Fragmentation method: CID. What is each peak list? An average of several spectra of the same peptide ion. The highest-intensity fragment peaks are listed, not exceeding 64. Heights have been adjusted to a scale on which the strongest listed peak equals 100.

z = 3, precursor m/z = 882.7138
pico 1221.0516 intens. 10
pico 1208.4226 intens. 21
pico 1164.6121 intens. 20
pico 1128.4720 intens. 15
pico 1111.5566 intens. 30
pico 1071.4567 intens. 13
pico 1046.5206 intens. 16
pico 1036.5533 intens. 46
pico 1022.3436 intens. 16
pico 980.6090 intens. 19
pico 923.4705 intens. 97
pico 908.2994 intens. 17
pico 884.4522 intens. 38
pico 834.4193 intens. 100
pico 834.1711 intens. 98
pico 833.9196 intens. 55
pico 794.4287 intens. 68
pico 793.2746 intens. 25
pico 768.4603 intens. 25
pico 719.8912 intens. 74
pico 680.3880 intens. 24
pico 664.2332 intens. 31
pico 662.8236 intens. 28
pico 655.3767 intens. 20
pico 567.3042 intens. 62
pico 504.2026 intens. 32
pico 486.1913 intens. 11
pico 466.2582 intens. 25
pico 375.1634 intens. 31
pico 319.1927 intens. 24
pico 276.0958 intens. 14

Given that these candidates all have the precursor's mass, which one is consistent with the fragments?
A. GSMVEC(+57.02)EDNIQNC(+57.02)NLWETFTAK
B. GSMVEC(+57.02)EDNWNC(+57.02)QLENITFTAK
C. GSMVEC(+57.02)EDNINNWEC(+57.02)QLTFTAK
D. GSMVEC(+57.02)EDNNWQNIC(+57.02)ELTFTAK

Candidate B: GSMVEC(+57.02)EDNWNC(+57.02)QLENITFTAK. b and y ion matches: 10 for A, 17 for B, 11 for C and 12 for D.

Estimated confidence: high
Annotation:
  276.0958 b3
  319.1927 y3
  375.1634 b4
  466.2582 y4
  486.1913 b5-H2O
  504.2026 b5
  567.3042 y5
  662.8236 y11++
  664.2332 b6
  680.3880 y6
  793.2746 b7
  794.4287 y7
  908.2994 b8
  923.4705 y8
  1022.3436 b9
  1036.5533 y9
  1164.6121 y10
  1208.4226 b10